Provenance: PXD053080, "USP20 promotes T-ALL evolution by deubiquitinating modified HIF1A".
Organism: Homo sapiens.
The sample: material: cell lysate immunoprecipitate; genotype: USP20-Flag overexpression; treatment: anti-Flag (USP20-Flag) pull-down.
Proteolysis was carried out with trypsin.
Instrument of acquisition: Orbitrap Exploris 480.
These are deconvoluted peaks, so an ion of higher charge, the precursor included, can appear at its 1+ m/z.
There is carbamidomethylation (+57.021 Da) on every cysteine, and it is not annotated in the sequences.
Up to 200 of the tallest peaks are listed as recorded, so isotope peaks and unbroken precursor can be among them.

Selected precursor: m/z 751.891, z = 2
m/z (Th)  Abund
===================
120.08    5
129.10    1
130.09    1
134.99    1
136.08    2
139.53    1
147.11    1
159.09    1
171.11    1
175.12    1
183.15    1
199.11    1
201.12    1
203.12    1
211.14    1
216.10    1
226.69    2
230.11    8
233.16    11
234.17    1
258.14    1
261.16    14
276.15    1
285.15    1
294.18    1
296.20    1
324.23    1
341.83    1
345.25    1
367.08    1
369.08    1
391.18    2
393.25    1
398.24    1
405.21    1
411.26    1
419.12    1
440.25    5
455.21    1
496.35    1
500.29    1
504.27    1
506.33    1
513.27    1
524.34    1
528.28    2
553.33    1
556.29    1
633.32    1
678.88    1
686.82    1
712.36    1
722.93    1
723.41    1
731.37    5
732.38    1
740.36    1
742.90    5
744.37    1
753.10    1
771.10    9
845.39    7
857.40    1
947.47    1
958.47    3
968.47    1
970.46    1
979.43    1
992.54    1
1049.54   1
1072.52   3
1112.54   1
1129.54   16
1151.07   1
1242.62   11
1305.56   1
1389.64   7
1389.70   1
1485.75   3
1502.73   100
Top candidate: IFIGNLDPEIDEK
Probability correct: 99%
Chemical formula: C68H107N15O23; Explained intensity: 32%; Cleavages seen: 11 of 12; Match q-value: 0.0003; Source protein: Splicing factor 3B subunit 4 (SF3B4, Q15427); Measured neutral mass: 1501.767 Da; Termini: one end was not made by the enzyme; Order not shown by the fragments: D7-P8
Peak assignments: {"120.08": "imm. F", "129.10": "y1-H2O", "130.09": "y1-NH3", "147.11": "y1", "233.16": "a2", "234.17": "a2 13C", "258.14": "y2-H2O", "261.16": "b2", "276.15": "y2", "285.15": "internal-IGN", "391.18": "y3", "398.24": "internal-IGNL", "455.21": "internal-LDPE", "504.27": "y4", "528.28": "b5-NH3", "633.32": "y5", "712.36": "y6-H2O", "845.39": "y7", "958.47": "y8", "1072.52": "y9", "1129.54": "y10", "1242.62": "y11", "1389.70": "y12"}